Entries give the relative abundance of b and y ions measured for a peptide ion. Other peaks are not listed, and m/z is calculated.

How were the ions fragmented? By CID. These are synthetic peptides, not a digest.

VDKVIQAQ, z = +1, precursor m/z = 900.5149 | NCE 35
343.198	40	b3
346.172	20	y3
442.266	110	b4
459.256	70	y4
555.350	320	b5
558.325	30	y5
683.409	400	b6
686.420	130	y6
754.446	999	b7
801.446	20	y7

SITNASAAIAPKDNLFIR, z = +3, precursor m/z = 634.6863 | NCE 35
201.123	30	b2
302.171	10	b3
487.251	20	b5
501.790	40	y8 2+
537.309	40	y9 2+
593.851	10	y10 2+
664.888	20	y12 2+
708.404	80	y13 2+
743.922	90	y14 2+
800.944	120	y15 2+
851.468	999	y16 2+

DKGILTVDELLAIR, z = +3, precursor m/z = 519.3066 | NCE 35
175.119	90	y1
236.666	40	y4 2+
244.129	20	b2
288.203	430	y2
293.208	60	y5 2+
357.729	40	y6 2+
359.240	999	y3
364.221	40	b7 2+
414.235	150	b4
415.243	140	y7 2+
421.735	50	b8 2+
464.777	70	y8 2+
472.324	869	y4
486.256	140	b9 2+
527.319	80	b5
542.798	320	b10 2+
571.843	110	y10 2+
585.408	420	y5
599.340	749	b11 2+
628.366	100	b6
634.858	260	b12 2+
691.401	130	b13 2+
714.451	80	y6
727.435	110	b7
829.478	170	y7
842.462	50	b8
928.546	10	y8
971.504	120	b9
1084.589	120	b10
1268.710	10	b12

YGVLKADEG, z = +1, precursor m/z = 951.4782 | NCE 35
320.109	110	y3
391.146	10	y4
433.245	120	b4
519.241	230	y5
561.340	120	b5
632.325	679	y6
731.393	60	y7
747.404	539	b7
788.415	20	y8
876.446	999	b8

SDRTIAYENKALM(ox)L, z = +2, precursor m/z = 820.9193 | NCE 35
279.137	166	y2
359.167	111	b3
392.221	111	y3
460.215	111	b4
463.258	55	y4
573.299	389	b5
589.794	111	b10 2+
591.353	111	y5
625.312	444	b11 2+
644.336	666	b6
681.854	666	b12 2+
705.396	278	y6
719.890	999	y12 2+
755.372	444	b13 2+
807.400	777	b7
834.439	111	y7
936.442	888	b8
997.502	222	y8
1050.485	389	b9
1068.539	222	y9
1178.580	721	b10
1249.617	444	b11
1282.671	55	y11
1362.701	444	b12

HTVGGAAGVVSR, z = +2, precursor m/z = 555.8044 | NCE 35
239.114	458	b2
338.182	83	b3
361.219	42	y3
517.309	125	y5
523.262	250	b6
588.346	83	y6
594.299	42	b7
659.383	42	y7
716.405	83	y8
750.389	83	b9
773.426	541	y9
872.495	999	y10
973.543	208	y11

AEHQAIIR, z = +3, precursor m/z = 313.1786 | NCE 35
144.605	10	y2 2+
175.119	40	y1
201.087	160	b2
233.606	40	b4 2+
236.666	10	y4 2+
269.124	180	b5 2+
288.203	999	y2
325.666	80	b6 2+
338.146	60	b3
369.224	390	y6 2+
401.287	330	y3
433.746	480	y7 2+
466.204	30	b4
472.324	40	y4
537.242	220	b5
600.383	10	y5

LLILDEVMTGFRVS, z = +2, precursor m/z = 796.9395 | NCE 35
340.259	60	b3
361.219	140	y3
453.344	30	b4
508.288	90	y4
565.309	220	y5
568.370	50	b5
570.771	20	y10 2+
627.313	10	y11 2+
666.357	250	y6
683.855	180	y12 2+
694.884	999	b12 2+
697.413	100	b6
740.397	280	y13 2+
744.418	679	b13 2+
896.466	50	y8
927.522	90	b8
1025.508	30	y9
1028.570	130	b9
1085.591	40	b10
1140.535	70	y10
1232.660	140	b11
1253.620	60	y11
1366.703	10	y12
1388.761	120	b12

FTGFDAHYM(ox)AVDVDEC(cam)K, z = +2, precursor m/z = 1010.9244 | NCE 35
307.143	210	y2
436.186	263	y3
551.213	473	y4
568.240	158	b5
628.774	53	b11 2+
639.277	53	b6
650.281	946	y5
691.789	105	y11 2+
727.308	210	y12 2+
765.308	999	y6
776.336	526	b7
784.821	210	y13 2+
858.356	105	y14 2+
864.377	315	y7
886.866	579	y15 2+
935.414	526	y8
937.872	158	b16 2+
939.400	631	b8
1082.449	526	y9
1086.435	263	b9
1157.472	210	b10
1245.513	736	y10
1256.541	736	b11
1371.567	789	b12
1382.572	526	y11
1453.609	526	y12
1470.636	473	b13
1568.636	158	y13
1585.663	421	b14
1714.705	315	b15
1715.704	158	y14

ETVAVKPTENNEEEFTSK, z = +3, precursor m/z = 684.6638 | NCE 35
335.193	20	y3
482.261	380	y4
500.271	10	b5
549.241	40	y9 2+
611.304	30	y5
656.823	20	b12 2+
712.812	60	y12 2+
740.346	120	y6
776.860	999	y13 2+
826.467	160	b8
861.913	200	y15 2+
869.389	50	y7
911.447	140	y16 2+
983.432	20	y8

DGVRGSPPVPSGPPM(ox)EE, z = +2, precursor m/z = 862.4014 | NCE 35
428.225	90	b4
485.247	50	b5
521.191	100	y4
572.279	819	b6
602.309	30	b13 2+
618.244	569	y5
650.836	130	b14 2+
669.331	40	b7
675.265	659	y6
724.354	120	b15 2+
726.843	60	y14 2+
762.297	110	y7
766.384	100	b8
776.377	50	y15 2+
788.875	999	b16 2+
804.888	340	y16 2+
865.453	40	b9
958.419	20	y9
962.505	40	b10
1049.537	170	b11
1055.471	60	y10
1106.559	250	b12
1152.524	889	y11
1203.612	30	b13
1239.556	20	y12
1296.578	70	y13

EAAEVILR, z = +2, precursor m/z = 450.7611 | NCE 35
175.119	180	y1
201.087	220	b2
272.124	20	b3
288.203	549	y2
315.203	20	y5 2+
350.721	140	y6 2+
401.287	999	y3
500.355	779	y4
613.319	10	b6
629.398	110	y5
700.435	90	y6
726.403	10	b7

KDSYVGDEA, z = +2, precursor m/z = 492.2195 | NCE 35
219.098	70	y2
244.129	50	b2
331.161	30	b3
334.124	40	y3
383.174	70	b7 2+
391.146	340	y4
447.696	539	b8 2+
593.293	999	b5
650.314	90	b6
653.278	30	y6
740.310	10	y7
765.341	260	b7
894.384	370	b8